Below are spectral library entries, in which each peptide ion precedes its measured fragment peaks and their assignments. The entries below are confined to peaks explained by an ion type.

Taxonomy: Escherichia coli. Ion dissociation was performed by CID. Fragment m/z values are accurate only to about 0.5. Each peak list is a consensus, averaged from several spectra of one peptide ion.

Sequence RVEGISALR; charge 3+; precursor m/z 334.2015
175.10	6	y1
223.70	53	y4^2+
256.30	7	b2
278.30	29	b5^2+
288.30	34	y2
348.30	10	b7-H2O^2+
357.40	14	b7^2+
359.40	26	y3
360.50	4	y3 13C
385.30	16	b3
442.30	63	b4
443.30	11	b4 13C
446.30	100	y4
447.40	10	y4 13C
555.30	62	b5
556.30	13	b5 13C
ID confidence: 99%

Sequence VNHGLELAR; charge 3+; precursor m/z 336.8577
175.10	13	y1
246.20	53	y2
359.30	100	y3
360.30	18	y3 13C
398.50	10	y7^2+
455.40	67	y8^2+
470.30	16	y4-H2O
488.30	33	y4
489.30	7	y4 13C
521.20	18	b5
522.30	5	b5 13C
650.30	12	b6
651.40	4	b6 13C
ID confidence: 99%

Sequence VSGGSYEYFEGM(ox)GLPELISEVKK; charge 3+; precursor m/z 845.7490
590.40	7	y5
607.00	5	y11^2+
703.40	6	y6
709.10	16	y13^2+
747.50	5	b14^2+
773.60	15	y14^2+
783.90	12	y21^3+
813.00	20	y22^3+
928.70	64	y16^2+
993.10	42	y17^2+
1042.60	33	y9
1043.60	16	y9 13C
1074.60	46	y18^2+
1118.20	22	y19^2+
1146.60	12	y20^2+
1166.20	11	y21-H2O^2+
1175.20	100	y21^2+
1176.60	10	b11
1209.80	12	y22-H2O^2+
1218.70	46	y22^2+
1493.50	6	b14
ID confidence: 99%

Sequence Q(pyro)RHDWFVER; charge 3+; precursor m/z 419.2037
120.20	6	imm F
159.10	17	imm W
175.20	14	y1
260.80	29	b4^2+
304.30	27	y2
353.80	100	b5^2+
368.80	13	y5^2+
388.30	5	b3-NH3
403.40	83	y3
477.00	11	b7^2+
520.30	62	b4
541.30	20	b8^2+
550.30	75	y4
551.40	17	y4 13C
706.40	26	b5
ID confidence: 99%